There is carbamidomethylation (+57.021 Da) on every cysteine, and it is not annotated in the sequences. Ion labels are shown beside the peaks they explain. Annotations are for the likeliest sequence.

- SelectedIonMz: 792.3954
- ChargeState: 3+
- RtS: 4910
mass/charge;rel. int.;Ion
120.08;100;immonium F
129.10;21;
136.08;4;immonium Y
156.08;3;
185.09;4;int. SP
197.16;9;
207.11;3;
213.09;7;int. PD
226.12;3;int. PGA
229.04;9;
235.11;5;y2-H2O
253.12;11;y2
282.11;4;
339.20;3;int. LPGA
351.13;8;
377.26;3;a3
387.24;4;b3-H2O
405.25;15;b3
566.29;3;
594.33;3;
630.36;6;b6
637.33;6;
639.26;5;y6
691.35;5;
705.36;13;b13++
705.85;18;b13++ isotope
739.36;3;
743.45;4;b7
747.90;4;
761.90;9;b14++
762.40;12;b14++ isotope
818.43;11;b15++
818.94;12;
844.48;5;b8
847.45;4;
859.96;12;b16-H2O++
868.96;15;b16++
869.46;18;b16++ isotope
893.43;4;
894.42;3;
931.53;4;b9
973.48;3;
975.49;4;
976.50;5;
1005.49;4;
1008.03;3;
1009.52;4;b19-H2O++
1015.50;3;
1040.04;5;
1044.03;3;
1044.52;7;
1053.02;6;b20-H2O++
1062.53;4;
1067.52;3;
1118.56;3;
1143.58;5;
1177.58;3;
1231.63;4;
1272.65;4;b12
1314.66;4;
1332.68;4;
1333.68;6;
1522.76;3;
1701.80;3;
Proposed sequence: KYLPGAITSPDEHILTPDSSFS 99%
Calculated mass: 2374.1693 Da
Intensity explained: 63%
Cleavages seen: 11 of 21
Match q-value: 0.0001
Protein: Microtubule-associated protein 1A (MAP1A, P78559)
Protein's organism: Homo sapiens
Stretches of unproven order: K1-L3, P4-A6, P10-E12, P17-S20, F21-S22

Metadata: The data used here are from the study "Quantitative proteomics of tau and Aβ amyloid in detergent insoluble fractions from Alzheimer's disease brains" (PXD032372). organism=Homo sapiens. Experimental condition: material: frontal cortex; clinical group: Alzheimer's disease. The enzyme used for digestion was Lys-N. Instrument: Orbitrap Eclipse; fragmentation: HCD.